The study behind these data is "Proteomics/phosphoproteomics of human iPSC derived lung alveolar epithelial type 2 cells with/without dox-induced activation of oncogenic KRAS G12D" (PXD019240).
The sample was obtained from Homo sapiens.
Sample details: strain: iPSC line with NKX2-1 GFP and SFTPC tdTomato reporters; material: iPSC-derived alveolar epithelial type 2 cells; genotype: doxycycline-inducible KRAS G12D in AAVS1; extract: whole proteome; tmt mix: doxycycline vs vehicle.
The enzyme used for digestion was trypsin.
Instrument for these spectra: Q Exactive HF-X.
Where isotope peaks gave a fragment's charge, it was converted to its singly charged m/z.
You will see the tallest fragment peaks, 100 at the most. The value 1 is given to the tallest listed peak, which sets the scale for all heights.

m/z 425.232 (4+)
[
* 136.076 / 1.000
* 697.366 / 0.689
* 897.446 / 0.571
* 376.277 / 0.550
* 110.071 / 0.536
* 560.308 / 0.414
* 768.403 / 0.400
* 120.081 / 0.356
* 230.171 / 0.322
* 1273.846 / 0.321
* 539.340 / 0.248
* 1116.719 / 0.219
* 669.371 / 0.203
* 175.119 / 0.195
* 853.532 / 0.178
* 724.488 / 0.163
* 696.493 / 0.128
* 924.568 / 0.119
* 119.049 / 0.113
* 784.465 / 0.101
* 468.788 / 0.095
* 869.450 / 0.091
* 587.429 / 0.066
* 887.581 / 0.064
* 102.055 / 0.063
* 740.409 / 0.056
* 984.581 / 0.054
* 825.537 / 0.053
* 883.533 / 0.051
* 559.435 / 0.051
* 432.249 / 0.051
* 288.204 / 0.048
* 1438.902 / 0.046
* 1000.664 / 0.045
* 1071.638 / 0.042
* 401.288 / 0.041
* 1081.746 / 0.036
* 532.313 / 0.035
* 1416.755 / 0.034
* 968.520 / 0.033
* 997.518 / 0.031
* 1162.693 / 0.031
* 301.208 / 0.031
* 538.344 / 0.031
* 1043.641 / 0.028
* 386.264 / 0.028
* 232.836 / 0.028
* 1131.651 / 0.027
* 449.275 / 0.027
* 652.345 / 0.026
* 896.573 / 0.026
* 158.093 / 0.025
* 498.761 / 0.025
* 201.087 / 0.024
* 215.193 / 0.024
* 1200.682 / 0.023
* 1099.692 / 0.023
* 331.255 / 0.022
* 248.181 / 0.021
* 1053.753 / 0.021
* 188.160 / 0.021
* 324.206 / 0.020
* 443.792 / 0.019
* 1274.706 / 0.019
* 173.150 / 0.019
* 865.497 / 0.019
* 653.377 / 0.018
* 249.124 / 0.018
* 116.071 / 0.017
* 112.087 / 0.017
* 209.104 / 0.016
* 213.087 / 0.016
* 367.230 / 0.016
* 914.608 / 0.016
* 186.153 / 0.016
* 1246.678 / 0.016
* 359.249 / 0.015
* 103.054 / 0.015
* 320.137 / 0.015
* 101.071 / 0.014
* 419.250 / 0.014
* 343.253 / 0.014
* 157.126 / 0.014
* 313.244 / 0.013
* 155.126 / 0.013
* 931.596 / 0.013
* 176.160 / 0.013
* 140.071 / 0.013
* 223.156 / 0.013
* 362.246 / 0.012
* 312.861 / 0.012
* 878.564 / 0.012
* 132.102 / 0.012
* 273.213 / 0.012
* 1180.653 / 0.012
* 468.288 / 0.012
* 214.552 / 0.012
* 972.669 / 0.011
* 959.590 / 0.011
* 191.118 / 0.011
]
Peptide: [TMT6plex]-AMQHAEVYYK[TMT6plex] (0.99)
Modifications: a TMT 6/10/11-plex tag on the N-terminus and a TMT 6/10/11-plex tag on K10; Explained intensity: 60%; Protein: Protein PBDC1 (PBDC1, Q9BVG4); Protein's organism: Homo sapiens; Observed mass: 1696.899 Da; Residues the ladder does not order: none
Ions assigned: y1 at 376.277; y2 at 539.340; b1 at 301.208; b2 at 432.249; b3 at 560.308; b4 at 697.366; b5 at 768.403; b6 at 897.446; b7++ at 498.761; y1-NH3 at 359.249; a1 at 273.213; a3 at 532.313; a4 at 669.371; a5 at 740.409; a6 at 869.450; AE internal at 201.087; HA internal at 209.104; immonium Q at 101.071; immonium E at 102.055; immonium H at 110.071; immonium Y at 136.076; intact tag at 230.171